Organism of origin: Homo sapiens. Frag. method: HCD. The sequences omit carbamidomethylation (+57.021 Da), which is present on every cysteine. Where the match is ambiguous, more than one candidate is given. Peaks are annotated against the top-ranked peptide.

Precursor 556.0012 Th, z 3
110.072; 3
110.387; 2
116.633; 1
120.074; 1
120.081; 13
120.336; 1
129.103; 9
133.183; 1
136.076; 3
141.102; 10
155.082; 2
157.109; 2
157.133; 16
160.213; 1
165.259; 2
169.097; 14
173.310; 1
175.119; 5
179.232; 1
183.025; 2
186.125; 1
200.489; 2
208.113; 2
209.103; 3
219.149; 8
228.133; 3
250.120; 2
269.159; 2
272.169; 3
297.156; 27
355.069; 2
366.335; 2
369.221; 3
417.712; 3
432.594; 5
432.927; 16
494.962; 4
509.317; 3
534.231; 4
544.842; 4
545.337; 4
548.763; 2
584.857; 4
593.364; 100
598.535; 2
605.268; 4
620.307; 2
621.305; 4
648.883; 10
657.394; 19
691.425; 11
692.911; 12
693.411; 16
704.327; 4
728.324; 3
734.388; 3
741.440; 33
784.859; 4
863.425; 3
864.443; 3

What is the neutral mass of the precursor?
1664.982 Da, obtained as 3 × (m/z − 1.00728).

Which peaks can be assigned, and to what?
593.364 = y_11^2+, 741.440 = y_14^2+, 297.156 = internal PAQ, 657.394 = y_12^2+, 693.411 = y_13^2+ isotope, 157.133 = a_2, 169.097 = internal PA, 692.911 = y_13^2+, 691.425 = y_6, 648.883 = y_12-17^2+, 141.102 = internal PA-28, 175.119 = y_1, 584.857 = y_11-17^2+, 544.842 = y_10^2+, 509.317 = y_9^2+, 272.169 = y_2, 369.221 = y_3, 157.109 = y_1-18

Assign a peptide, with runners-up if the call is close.
ALPAQPAGLRPPKPPR - secure